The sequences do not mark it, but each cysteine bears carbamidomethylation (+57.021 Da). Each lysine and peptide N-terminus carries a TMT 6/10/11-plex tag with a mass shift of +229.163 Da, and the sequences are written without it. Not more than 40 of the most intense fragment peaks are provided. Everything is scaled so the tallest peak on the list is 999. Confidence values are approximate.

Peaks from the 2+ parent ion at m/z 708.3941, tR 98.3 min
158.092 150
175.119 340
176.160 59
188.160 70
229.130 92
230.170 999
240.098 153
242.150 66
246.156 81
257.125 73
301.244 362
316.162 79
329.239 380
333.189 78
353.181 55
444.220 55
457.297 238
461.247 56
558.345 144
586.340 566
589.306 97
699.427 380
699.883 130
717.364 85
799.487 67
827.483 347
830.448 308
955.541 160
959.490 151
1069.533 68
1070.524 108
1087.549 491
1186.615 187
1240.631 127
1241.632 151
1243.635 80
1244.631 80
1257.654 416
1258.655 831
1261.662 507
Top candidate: VQELQQQSAR (0.99)
Modified residues: only the fixed ones
Elemental formula: C56[13C]4H103N18[15N]O20
Calculated monoisotopic mass: 1414.7731 Da
Error: +0.4 ppm
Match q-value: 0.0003
From protein: Myosin-14 (MYH14, Q7Z406)
Protein's organism: Homo sapiens
Measured neutral mass: 1414.774 Da
Residues the ladder does not order: none
Labelled peaks:
- 158.09: y1-NH3
- 175.12: y1
- 229.13: y2-NH3
- 230.17: intact tag
- 242.15: LQ internal
- 246.16: y2
- 257.13: QQ internal
- 301.24: a1
- 316.16: y3-NH3
- 329.24: b1
- 333.19: y3
- 444.22: y4-NH3
- 457.30: b2
- 461.25: y4
- 558.35: a3
- 586.34: b3
- 589.31: y5
- 699.43: b4
- 699.88: parent-NH3^2+
- 717.36: y6
- 799.49: a5
- 827.48: b5
- 830.45: y7
- 955.54: b6
- 959.49: y8
- 1069.53: y9-H2O
- 1070.52: y9-NH3
- 1087.55: y9

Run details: The analysed material came from Homo sapiens. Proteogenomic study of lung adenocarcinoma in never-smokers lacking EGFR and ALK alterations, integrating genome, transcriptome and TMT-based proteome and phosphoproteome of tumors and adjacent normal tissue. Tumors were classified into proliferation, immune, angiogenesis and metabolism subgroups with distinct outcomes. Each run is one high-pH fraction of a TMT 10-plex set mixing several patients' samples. Sample conditions: material: lung tissue; clinical group: never-smoker lung adenocarcinoma without EGFR or ALK alteration; extract: tryptic peptides, high-pH reversed-phase fraction, global proteome; fraction: 8. Proteolysis was carried out with trypsin. Spectra from Q Exactive, fragmentation method HCD.